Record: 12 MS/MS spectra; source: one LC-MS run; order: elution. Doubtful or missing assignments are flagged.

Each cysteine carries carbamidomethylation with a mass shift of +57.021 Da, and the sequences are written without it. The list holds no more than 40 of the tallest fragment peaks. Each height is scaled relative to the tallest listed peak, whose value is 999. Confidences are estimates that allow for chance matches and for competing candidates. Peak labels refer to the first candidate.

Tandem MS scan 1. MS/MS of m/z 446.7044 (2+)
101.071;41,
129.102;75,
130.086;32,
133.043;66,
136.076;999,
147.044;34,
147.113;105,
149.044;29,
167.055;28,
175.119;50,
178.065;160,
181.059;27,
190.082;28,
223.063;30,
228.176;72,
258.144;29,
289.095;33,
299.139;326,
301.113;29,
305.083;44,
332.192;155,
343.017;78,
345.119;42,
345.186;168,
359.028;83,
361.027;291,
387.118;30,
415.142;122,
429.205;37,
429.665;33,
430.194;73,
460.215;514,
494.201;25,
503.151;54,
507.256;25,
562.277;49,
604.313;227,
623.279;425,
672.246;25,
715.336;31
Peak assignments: y1 +K = 147.11, y4 +SCL = 507.26, y5 +P = 604.31, b2 +CQ = 289.10, y1-H2O = 129.10, y1-NH3 = 130.09, y6-NH3 = 715.34, a1 = 133.04, Q immonium = 101.07
Best hit: CQPSCLK (90%)
Error: -0.0 ppm
Bond coverage: 3 of 6
Taxon: Equus caballus

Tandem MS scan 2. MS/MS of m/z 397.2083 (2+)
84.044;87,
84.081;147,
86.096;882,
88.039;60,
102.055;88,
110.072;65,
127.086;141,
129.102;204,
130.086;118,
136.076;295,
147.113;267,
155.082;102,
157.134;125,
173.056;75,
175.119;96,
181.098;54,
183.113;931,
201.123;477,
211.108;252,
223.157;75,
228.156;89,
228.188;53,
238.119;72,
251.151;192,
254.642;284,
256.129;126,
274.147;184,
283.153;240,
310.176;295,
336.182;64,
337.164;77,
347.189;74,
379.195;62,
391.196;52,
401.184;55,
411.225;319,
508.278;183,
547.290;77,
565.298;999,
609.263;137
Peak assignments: y1 +K = 147.11, y2 +Y = 310.18, y3 +T = 411.23, y4 +P = 508.28, y4 2+ = 254.64, y5 +G = 565.30, y5 2+ = 283.15, y1-H2O = 129.10, y1-NH3 = 130.09, y5-H2O = 547.29, y5-H2O 2+ = 274.15, b2-H2O = 211.11, a1 = 102.06, a2 = 201.12, internal-GP-CO = 127.09, internal-GP = 155.08, internal-GPT-H2O = 238.12, internal-GPT = 256.13, E-H2O immonium = 84.04, K-NH3 immonium = 84.08, Y immonium = 136.08
Best hit: EVGPTYK (99%)
Error: +0.3 ppm
Bond coverage: 5 of 6
Taxon: Equus caballus

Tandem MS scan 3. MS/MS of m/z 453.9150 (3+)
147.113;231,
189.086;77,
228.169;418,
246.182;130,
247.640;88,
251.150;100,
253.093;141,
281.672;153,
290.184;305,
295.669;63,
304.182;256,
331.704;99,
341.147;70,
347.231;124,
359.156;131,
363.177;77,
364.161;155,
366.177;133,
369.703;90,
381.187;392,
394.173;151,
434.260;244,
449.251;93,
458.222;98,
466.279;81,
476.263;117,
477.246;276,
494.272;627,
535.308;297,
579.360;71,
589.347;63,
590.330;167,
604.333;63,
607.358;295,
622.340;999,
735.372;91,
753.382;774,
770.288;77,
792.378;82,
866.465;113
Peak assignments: y1 +K = 147.11, y2 +V = 246.18, y3 +T = 347.23, y4 +S = 434.26, y5 +T = 535.31, y6 +S = 622.34, y7 +M = 753.38, y8 +L = 866.47, b3 +KDH = 381.19, b4 +L = 494.27, b4 2+ = 247.64, b5 +L = 607.36, b5 2+ = 304.18, b6 2+ +M = 369.70, y2-H2O = 228.17, y6-H2O = 604.33, y7-H2O = 735.37, b3-H2O = 363.18, b3-NH3 = 364.16, b4-H2O = 476.26, b4-NH3 = 477.25, b5-H2O = 589.35, b5-NH3 = 590.33, b5-NH3 2+ = 295.67, a4 = 466.28, a5 = 579.36, internal-ST = 189.09, internal-HL = 251.15, internal-DH = 253.09, internal-DHL = 366.18
Best hit: KDHLLMSTSTVK (99%)
Error: +0.3 ppm
Bond coverage: 9 of 11
Taxon: Equus caballus

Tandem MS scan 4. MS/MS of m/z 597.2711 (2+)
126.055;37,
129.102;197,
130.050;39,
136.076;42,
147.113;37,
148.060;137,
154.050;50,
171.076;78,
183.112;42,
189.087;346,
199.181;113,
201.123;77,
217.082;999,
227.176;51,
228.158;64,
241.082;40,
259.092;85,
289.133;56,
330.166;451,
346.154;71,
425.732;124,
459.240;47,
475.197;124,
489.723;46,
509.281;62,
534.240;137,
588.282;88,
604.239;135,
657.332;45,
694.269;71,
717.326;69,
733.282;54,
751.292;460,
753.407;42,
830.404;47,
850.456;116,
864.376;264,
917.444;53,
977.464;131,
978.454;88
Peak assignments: y1 +E = 148.06, y4 +KEE = 534.24, y5 +C = 694.27, y6 +G = 751.29, y7 +L = 864.38, y8 +L = 977.46, b2 +SE = 217.08, b3 +L = 330.17, b8 = 917.44, y1-H2O = 130.05, y2-H2O = 259.09, y6-H2O = 733.28, a2 = 189.09, internal-LL-CO = 199.18, internal-LL = 227.18, internal-CK = 289.13, internal-GCK = 346.15, internal-LGCK = 459.24, internal-GCKE = 475.20
Best hit: SELLGCKEEE (99%)
Error: -0.4 ppm
Bond coverage: 7 of 9
Taxon: Equus caballus

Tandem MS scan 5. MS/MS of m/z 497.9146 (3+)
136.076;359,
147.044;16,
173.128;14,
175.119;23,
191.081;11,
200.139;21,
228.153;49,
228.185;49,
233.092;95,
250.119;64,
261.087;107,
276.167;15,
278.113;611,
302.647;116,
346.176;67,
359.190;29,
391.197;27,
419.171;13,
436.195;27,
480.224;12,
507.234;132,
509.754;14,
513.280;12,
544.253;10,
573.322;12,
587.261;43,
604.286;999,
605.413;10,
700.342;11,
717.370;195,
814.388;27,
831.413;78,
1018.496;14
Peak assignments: y1 +R = 175.12, y8 = 1018.50, y8 2+ = 509.75, a2 = 173.13
Best hit: VTCLSCELKPER (60%)
Likely co-fragmented peptide: YNLPACTR/2 at m/z 497.74, with y2 = 276.17, b2 = 278.11, b3 = 391.20, y3 = 436.20, y4 = 507.23, y5 = 604.29, y6 = 717.37, y7 = 831.41

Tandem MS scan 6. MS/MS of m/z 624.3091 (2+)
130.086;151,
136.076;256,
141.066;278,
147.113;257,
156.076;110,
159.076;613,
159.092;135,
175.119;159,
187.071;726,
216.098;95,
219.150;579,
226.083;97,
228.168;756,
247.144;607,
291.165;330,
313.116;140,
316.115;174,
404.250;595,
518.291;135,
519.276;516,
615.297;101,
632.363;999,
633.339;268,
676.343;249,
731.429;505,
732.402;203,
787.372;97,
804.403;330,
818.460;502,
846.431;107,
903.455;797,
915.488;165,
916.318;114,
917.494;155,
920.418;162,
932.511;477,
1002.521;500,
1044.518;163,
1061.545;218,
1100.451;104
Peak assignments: y1 +K = 147.11, y3 +GS = 291.17, y4 +L = 404.25, y5 +D = 519.28, y6 +I = 632.36, y7 +V = 731.43, y8 +S = 818.46, y9 +N = 932.51, y10 +E = 1061.55, b2 +GE = 187.07, b3 +E = 316.12, y1-NH3 = 130.09, y10-NH3 = 1044.52, a2 = 159.08
Best hit: GEENSVIDLGSK (99%)
Error: -0.4 ppm
Bond coverage: 9 of 11
Taxon: Equus caballus

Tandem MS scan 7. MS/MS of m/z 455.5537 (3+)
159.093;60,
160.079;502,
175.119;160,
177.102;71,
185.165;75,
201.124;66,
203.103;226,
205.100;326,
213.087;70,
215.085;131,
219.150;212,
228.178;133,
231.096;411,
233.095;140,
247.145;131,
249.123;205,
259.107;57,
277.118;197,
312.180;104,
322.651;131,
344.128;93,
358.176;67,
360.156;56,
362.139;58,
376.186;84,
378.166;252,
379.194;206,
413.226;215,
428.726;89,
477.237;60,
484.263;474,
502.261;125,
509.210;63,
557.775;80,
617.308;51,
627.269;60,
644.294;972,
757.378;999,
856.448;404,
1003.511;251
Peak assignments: y1 +R = 175.12, y2 +H = 312.18, y3 +T = 413.23, y4 +A = 484.26, y5 +C = 644.29, y5 2+ = 322.65, y6 +L = 757.38, y6 2+ = 379.19, y7 +V = 856.45, y7 2+ = 428.73, y8 +F = 1003.51, y8 2+ = 502.26, y10 2+ +TE = 617.31, b2 +MT = 233.10, b3 +E = 362.14, b4 +F = 509.21, y5-NH3 = 627.27, y9-H2O 2+ = 557.78, b2-H2O = 215.09, b3-H2O = 344.13, a2 = 205.10, internal-TE-CO = 203.10, internal-TE-H2O = 213.09, internal-FV-CO = 219.15, internal-TE = 231.10, internal-FV = 247.15, internal-EF-CO = 249.12, internal-EF-H2O = 259.11, internal-EF = 277.12, internal-EFV-H2O = 358.18, internal-TEF-H2O = 360.16, internal-EFV = 376.19, internal-TEF = 378.17, internal-TEFV = 477.24
Best hit: MTEFVLCATHR (99%)
Error: +1.2 ppm
Bond coverage: 10 of 10
Taxon: Equus caballus

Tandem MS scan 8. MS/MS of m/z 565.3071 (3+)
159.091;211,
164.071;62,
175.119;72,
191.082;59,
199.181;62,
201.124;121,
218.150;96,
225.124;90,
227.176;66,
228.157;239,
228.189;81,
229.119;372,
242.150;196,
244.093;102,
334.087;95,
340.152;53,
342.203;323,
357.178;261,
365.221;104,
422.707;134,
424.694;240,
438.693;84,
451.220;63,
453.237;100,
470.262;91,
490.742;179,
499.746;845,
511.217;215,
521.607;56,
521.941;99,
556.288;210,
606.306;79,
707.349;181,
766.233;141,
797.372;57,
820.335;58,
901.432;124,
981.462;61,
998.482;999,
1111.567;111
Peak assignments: y1 +R = 175.12, y5 = 606.31, y6 +T = 707.35, y7 2+ +H = 422.71, y8 +G = 901.43, y8 2+ = 451.22, y9 +P = 998.48, y9 2+ = 499.75, y10 +L = 1111.57, y10 2+ = 556.29, b2 +IQ = 242.15, b3 +D = 357.18, b4 +L = 470.26, y9-NH3 = 981.46, y9-H2O 2+ = 490.74, b2-NH3 = 225.12, b3-NH3 = 340.15, b4-NH3 = 453.24, internal-LL-CO = 199.18, internal-LS = 201.12, internal-LL = 227.18, internal-DL = 229.12, internal-QD = 244.09, internal-DLL = 342.20
Best hit: IQDLLLPGHTCALSR (99%)
Error: +0.8 ppm
Bond coverage: 10 of 14
Taxon: Equus caballus

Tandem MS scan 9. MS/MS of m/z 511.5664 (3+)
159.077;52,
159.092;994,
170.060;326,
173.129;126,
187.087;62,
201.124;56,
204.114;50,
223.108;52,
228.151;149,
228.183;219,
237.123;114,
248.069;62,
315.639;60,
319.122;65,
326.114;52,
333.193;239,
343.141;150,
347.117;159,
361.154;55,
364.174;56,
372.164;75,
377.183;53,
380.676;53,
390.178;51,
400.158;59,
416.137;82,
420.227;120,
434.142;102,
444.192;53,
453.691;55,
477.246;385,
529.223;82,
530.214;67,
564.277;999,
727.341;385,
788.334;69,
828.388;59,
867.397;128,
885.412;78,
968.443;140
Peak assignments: y2 +WK = 333.19, y3 +S = 420.23, y4 +G = 477.25, y5 +S = 564.28, y6 +Y = 727.34, y6 2+ = 364.17, y7 +T = 828.39, y8 +G = 885.41, b2 +WC = 347.12, y8-H2O = 867.40, y9-H2O = 968.44, b3-H2O = 416.14, b4-H2O = 529.22, b7-H2O = 788.33, a2 = 319.12, internal-TG = 159.08, internal-SL-CO = 173.13, internal-SL = 201.12, internal-CS = 248.07, internal-CSL-H2O = 343.14, internal-CSL = 361.15, W immonium = 159.09
Best hit: WCSLTGTYSGSWK (99%)
Error: +0.5 ppm
Bond coverage: 8 of 12

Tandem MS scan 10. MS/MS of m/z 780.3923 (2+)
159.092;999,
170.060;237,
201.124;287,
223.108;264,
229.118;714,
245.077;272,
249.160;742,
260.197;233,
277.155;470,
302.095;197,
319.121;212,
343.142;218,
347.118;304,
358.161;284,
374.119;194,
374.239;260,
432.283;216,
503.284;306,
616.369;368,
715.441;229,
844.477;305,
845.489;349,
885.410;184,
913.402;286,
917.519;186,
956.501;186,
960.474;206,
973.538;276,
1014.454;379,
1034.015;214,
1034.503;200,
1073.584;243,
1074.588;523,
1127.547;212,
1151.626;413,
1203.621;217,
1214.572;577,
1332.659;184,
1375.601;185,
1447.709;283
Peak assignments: y2 +LK = 260.20, y3 +N = 374.24, y4 +E = 503.28, y5 +L = 616.37, y6 +V = 715.44, y7 +E = 844.48, y9 +TQ = 1073.58, b2 +ID = 229.12, b3 +E = 358.16, a2 = 201.12, internal-DEE = 374.12
Best hit: IDEETQEVLENLK (99%)
Error: -1.7 ppm
Bond coverage: 9 of 12

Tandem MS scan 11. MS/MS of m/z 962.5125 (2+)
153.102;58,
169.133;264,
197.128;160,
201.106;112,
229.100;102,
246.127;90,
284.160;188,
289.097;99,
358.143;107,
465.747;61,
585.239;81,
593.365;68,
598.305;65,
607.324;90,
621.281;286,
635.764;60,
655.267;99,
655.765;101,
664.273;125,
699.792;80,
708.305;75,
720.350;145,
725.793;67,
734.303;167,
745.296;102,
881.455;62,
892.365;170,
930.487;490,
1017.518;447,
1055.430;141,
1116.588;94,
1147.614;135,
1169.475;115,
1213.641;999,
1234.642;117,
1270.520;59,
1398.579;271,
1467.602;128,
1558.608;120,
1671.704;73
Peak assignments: y11 = 1147.61, y12 +S = 1234.64
Best hit: QVSYLVSPPGLSIASYSR (60%)

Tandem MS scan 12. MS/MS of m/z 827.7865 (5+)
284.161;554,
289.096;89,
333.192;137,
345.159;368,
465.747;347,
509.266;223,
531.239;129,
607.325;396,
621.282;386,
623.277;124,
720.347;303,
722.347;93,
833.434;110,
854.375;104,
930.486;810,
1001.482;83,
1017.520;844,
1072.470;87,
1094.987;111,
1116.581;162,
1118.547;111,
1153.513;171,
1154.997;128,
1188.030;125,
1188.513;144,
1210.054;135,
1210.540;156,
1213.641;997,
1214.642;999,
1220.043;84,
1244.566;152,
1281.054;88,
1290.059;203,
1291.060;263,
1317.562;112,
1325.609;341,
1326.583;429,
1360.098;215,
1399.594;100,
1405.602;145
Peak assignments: y2 +WK = 333.19, y4 +CQ = 621.28, y5 +V = 720.35, y6 +L = 833.43, y7 +P = 930.49, y7 2+ = 465.75, y8 +S = 1017.52, y8 2+ = 509.27, y9 +V = 1116.58, y10 +P = 1213.64, y10 2+ = 607.33, b3 +ACL = 345.16, b4 +W = 531.24, b18 2+ = 1153.51, b21-NH3 2+ = 1281.05, internal-PVS = 284.16, internal-CQ = 289.10, y10 iso1 = 1214.64
Best hit: ACLWDNSYLKPMEYSHFYNTGACIPVSPLVCQWK (90%)
Error: +0.6 ppm
Bond coverage: 11 of 33
Taxon: Equus caballus

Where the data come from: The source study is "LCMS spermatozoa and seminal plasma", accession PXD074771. The sample comes from Equus caballus. Paired proteomic comparison of seminal plasma and spermatozoa fractions obtained from the same ejaculates of adult stallions. The aim is to compare abundance-based functional specialization between the two semen compartments. The sample: material: seminal plasma. Cleaved with trypsin. Acquisition: HCD on Q Exactive HF.